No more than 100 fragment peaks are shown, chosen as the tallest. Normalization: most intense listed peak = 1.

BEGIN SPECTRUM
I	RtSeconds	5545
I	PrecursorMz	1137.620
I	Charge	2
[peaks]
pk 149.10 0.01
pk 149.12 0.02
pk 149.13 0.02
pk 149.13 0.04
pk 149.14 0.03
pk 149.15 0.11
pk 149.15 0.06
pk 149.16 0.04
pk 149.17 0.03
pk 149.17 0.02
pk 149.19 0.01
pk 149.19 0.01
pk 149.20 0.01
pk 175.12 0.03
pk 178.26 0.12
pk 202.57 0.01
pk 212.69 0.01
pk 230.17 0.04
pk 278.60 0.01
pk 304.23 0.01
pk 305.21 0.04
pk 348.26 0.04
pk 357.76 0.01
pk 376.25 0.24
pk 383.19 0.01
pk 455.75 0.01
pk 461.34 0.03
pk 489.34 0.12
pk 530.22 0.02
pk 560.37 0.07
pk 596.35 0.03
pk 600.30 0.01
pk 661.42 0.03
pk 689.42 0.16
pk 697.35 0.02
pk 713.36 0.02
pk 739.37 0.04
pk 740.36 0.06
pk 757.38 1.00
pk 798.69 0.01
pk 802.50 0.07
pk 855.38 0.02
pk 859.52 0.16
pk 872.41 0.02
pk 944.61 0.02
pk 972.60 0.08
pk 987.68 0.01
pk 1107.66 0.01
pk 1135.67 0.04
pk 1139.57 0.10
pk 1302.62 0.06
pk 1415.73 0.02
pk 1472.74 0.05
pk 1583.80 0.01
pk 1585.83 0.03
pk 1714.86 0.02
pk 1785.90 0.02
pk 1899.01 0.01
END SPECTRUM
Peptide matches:
- (tmtpro)-AIAELGIYPAVDPLD(-h2o)STSR 30%
- (tmtpro)-AIAELGIYPAVDPLDST(-h2o)SR 25%
- (tmtpro)-AIAELGIYPAVDPLDSTS(-h2o)R 15%
- (tmtpro)-AIAELGIYPAVDPLDS(-h2o)TSR 15%
Assigned peaks under the best match:
175.12	y1
757.38	y7
872.41	y8
1139.57	y11
1302.62	y12
1415.73	y13
1472.74	y14
1585.83	y15
1714.86	y16
1785.90	y17
376.25	b1
489.34	b2
560.37	b3
689.42	b4
802.50	b5
859.52	b6
972.60	b7
1135.67	b8
530.22	y5-NH3
739.37	y7-H2O
740.36	y7-NH3
855.38	y8-NH3
348.26	a1
461.34	a2
661.42	a4
944.61	a7
383.19	int. PAVD
305.21	intact tag

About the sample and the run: organism=Mus musculus. Conditions of this sample: material: heart. Peptides were generated by digestion with trypsin. The fragmentation method was HCD, and the measurements were made on Orbitrap Fusion Lumos.